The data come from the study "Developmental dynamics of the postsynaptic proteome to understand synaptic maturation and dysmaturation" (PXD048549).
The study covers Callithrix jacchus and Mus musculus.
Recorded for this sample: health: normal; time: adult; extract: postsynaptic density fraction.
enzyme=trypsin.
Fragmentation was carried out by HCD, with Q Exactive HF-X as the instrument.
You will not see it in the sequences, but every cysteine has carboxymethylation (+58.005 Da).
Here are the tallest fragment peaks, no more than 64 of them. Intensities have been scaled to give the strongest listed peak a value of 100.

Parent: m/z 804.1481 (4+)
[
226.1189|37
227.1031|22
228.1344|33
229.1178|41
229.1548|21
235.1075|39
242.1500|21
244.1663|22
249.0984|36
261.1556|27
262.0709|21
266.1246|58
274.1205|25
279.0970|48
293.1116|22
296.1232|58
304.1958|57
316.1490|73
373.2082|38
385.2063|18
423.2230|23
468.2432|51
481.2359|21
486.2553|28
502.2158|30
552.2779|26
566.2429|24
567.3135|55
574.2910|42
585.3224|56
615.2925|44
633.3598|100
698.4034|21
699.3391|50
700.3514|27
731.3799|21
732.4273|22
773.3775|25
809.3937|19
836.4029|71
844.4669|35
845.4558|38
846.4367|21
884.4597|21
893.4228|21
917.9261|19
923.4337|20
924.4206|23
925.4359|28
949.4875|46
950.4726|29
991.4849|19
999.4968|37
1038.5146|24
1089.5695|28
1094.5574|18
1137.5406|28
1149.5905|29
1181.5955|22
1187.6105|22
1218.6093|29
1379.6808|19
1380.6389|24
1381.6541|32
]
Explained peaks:
261.1556  y2
481.2359  y4
552.2779  y5
699.3391  y6
836.4029  y7
949.4875  y8
1149.5905  y10
1379.6808  y12
266.1246  b2
566.2429  b4
1137.5406  b10
773.3775  b14++
917.9261  b17++
249.0984  b2-NH3
991.4849  b9-H2O
242.1500  int. GLA
Best match: HQNWVSGLSQHTGLAM(+15.99)ATESILHFAGYNK 90%
Mods: oxidation on M16; Chemical formula: C142H213N41O43S; Monoisotopic mass: 3212.5462 Da; Intensity explained: 25%; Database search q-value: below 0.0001